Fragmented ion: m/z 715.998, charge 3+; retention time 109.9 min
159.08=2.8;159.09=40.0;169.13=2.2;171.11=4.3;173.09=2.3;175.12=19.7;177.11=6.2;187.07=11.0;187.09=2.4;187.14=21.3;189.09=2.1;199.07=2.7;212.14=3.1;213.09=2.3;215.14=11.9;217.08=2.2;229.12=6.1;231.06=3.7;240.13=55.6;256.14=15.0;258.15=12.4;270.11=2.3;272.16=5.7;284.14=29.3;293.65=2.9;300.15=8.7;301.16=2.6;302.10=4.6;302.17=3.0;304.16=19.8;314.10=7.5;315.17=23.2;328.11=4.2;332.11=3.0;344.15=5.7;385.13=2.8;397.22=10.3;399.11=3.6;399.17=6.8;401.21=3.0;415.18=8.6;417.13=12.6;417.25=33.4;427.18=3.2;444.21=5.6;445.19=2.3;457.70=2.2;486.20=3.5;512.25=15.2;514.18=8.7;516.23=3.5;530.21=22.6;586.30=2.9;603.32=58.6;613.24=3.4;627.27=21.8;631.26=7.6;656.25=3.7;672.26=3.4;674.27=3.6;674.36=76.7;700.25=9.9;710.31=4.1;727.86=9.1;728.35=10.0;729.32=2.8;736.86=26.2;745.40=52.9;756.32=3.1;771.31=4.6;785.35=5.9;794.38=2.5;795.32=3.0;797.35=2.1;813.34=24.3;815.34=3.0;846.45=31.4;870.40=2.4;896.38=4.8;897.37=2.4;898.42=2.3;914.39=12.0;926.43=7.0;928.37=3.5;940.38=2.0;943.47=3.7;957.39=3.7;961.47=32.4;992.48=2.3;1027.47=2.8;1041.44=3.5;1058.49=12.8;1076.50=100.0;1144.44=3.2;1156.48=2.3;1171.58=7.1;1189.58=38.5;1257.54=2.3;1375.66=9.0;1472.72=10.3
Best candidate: [+43.0058]-TLGEDDPWLDDTAAWIER
Confidence: 99%
Alternative assignments: none found
PTMs: carbamylation on the N-terminus; Calculated monoisotopic mass: 2144.9651 Da; Matched intensity: 79%; Bond coverage: 16 of 17; From protein: U4/U6.U5 tri-snRNP-associated protein 1 (SART1, O43290); Order not fixed by the main ion series: T1-L2
Interpreted peaks: 159.08 is internal-GE-CO | 159.09 is Imm-W | 171.11 is internal-LG | 173.09 is internal-TA | 175.12 is y1 | 187.07 is internal-GE | 189.09 is internal-DT-CO | 199.07 is internal-DT-H2O | 213.09 is internal-DP | 217.08 is internal-DT | 229.12 is internal-LD | 231.06 is internal-DD | 240.13 is b2-H2O | 256.14 is internal-PW-CO | 258.15 is b2 | 284.14 is internal-PW | 293.65 is y4-NH3++ | 300.15 is internal-LGE | 302.10 is internal-GED | 302.17 is y4++ | 304.16 is y2 | 314.10 is internal-DDT-H2O | 315.17 is b3 | 328.11 is internal-DDP | 332.11 is internal-DDT | 344.15 is internal-LDD | 397.22 is internal-PWL | 399.17 is internal-DPW | 415.18 is internal-LGED | 417.13 is internal-GEDD | 417.25 is y3 | 444.21 is b4 | 445.19 is internal-LDDT | 512.25 is internal-DPWL | 586.30 is y4-NH3 | 603.32 is y4 | 627.27 is internal-PWLDD | 656.25 is b6-H2O | 674.36 is y5 | 710.31 is precursor-NH3+++ | 727.86 is y12-H2O++ | 728.35 is y12-NH3++ | 736.86 is y12++ | 745.40 is y6 | 771.31 is b7 | 794.38 is y13++ | 846.45 is y7 | 943.47 is y8-H2O | 957.39 is b8 | 961.47 is y8 | 1058.49 is y9-H2O | 1076.50 is y9 | 1171.58 is y10-H2O | 1189.58 is y10 | 1375.66 is y11 | 1472.72 is y12

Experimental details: organism=Homo sapiens. The proteins had been digested by trypsin. These are HCD spectra.